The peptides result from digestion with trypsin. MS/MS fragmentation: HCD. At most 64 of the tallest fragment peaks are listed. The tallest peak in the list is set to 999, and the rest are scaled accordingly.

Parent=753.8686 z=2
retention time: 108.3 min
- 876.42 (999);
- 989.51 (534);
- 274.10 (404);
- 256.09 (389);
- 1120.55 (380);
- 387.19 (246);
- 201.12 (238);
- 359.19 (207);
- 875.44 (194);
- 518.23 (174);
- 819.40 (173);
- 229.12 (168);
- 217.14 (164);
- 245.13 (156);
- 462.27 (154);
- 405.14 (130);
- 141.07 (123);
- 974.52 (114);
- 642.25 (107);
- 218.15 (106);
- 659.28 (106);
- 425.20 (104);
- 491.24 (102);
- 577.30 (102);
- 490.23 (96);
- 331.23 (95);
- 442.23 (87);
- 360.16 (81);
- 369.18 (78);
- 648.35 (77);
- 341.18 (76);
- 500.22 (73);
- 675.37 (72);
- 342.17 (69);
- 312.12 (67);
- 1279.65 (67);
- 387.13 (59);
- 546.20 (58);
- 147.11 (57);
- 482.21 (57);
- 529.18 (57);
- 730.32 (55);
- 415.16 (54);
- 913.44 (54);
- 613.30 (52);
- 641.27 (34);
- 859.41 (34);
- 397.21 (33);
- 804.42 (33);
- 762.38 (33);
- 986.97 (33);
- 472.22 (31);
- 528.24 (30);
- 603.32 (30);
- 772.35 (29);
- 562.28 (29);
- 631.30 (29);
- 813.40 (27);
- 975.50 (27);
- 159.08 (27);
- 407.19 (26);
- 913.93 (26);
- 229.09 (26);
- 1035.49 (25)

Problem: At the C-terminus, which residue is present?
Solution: Lysine (K)

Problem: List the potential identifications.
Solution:
1. GTDIMLGGNADMLAK - 99%

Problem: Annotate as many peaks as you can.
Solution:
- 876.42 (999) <y9>;
- 989.51 (534) <y10>;
- 274.10 (404) <b3>;
- 256.09 (389) <b3-H2O>;
- 1120.55 (380) <y11>;
- 387.19 (246) <b4>;
- 201.12 (238) <y2-NH3>;
- 359.19 (207) <a4>;
- 875.44 (194) <unknown>;
- 518.23 (174) <b5>;
- 819.40 (173) <y8>;
- 229.12 (168) <unknown>;
- 217.14 (164) <internal-IM-CO>;
- 245.13 (156) <internal-IM>;
- 462.27 (154) <y4>;
- 405.14 (130) <unknown>;
- 141.07 (123) <b2-H2O>;
- 974.52 (114) <unknown>;
- 642.25 (107) <unknown>;
- 218.15 (106) <y2>;
- 659.28 (106) <unknown>;
- 425.20 (104) <unknown>;
- 491.24 (102) <unknown>;
- 577.30 (102) <y5>;
- 490.23 (96) <a5>;
- 331.23 (95) <y3>;
- 442.23 (87) <unknown>;
- 360.16 (81) <internal-DIM>;
- 369.18 (78) <b4-H2O>;
- 648.35 (77) <unknown>;
- 341.18 (76) <unknown>;
- 500.22 (73) <b5-H2O>;
- 675.37 (72) <unknown>;
- 342.17 (69) <unknown>;
- 312.12 (67) <unknown>;
- 1279.65 (67) <unknown>;
- 387.13 (59) <unknown>;
- 546.20 (58) <unknown>;
- 147.11 (57) <y1>;
- 482.21 (57) <unknown>;
- 529.18 (57) <unknown>;
- 730.32 (55) <unknown>;
- 415.16 (54) <unknown>;
- 913.44 (54) <unknown>;
- 613.30 (52) <b6-H2O>;
- 641.27 (34) <unknown>;
- 859.41 (34) <unknown>;
- 397.21 (33) <unknown>;
- 804.42 (33) <unknown>;
- 762.38 (33) <y7>;
- 986.97 (33) <unknown>;
- 472.22 (31) <unknown>;
- 528.24 (30) <unknown>;
- 603.32 (30) <unknown>;
- 772.35 (29) <unknown>;
- 562.28 (29) <unknown>;
- 631.30 (29) <unknown>;
- 813.40 (27) <unknown>;
- 975.50 (27) <unknown>;
- 159.08 (27) <b2>;
- 407.19 (26) <unknown>;
- 913.93 (26) <unknown>;
- 229.09 (26) <internal-GGN>;
- 1035.49 (25) <unknown>
Probably mixed in: VEGTFVAELAGASEK/2 at m/z 754.39, with b2 229.12, y5 491.24, y6 562.28, y7 675.37, y8 804.42, y9 875.44, y13 1279.65